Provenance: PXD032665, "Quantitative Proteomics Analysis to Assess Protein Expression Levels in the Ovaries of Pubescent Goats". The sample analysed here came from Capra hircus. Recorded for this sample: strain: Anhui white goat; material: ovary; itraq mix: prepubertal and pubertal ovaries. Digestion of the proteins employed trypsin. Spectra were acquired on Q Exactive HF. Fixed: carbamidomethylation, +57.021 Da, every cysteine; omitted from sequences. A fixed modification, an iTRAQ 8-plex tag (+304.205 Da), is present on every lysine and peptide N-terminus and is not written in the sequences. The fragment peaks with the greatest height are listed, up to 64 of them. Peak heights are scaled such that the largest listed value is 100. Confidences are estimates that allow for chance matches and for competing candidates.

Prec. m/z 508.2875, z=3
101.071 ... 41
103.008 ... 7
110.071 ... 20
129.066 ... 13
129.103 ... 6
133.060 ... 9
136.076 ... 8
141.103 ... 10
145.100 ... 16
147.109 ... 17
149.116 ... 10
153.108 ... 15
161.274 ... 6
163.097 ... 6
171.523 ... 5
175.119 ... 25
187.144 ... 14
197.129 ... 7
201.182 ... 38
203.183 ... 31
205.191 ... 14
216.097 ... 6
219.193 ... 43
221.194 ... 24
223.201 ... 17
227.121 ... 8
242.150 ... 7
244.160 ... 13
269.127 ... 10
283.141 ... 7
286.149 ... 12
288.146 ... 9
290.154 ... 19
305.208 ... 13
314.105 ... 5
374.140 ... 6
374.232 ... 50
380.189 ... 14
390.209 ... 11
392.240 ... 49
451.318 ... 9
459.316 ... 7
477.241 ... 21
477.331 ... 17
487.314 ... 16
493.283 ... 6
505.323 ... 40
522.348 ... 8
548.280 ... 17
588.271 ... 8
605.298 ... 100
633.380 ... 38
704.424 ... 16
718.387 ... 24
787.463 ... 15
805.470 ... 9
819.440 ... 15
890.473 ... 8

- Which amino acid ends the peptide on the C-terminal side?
  R, arginine.

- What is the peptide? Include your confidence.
  1. SLQATLGASSQR [99%]

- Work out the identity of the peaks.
  y6 (605.298); b1 (392.240); immonium Q (101.071); b2 (505.323); b3 (633.380); y1 (175.119); y7 (718.387); y4 (477.241); y5 (548.280); a2 (477.331); b4 (704.424); b2-H2O (487.314); b5-H2O (787.463); y8 (819.440); internal GA (129.066); y2-NH3 (286.149); y3 (390.209); b5 (805.470); y6-NH3 (588.271); y9 (890.473); internal LQ (242.150); internal SQ (216.097)

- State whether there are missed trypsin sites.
  Zero.

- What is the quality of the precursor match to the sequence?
  Calc. m/z 508.2879, error -0.7 ppm.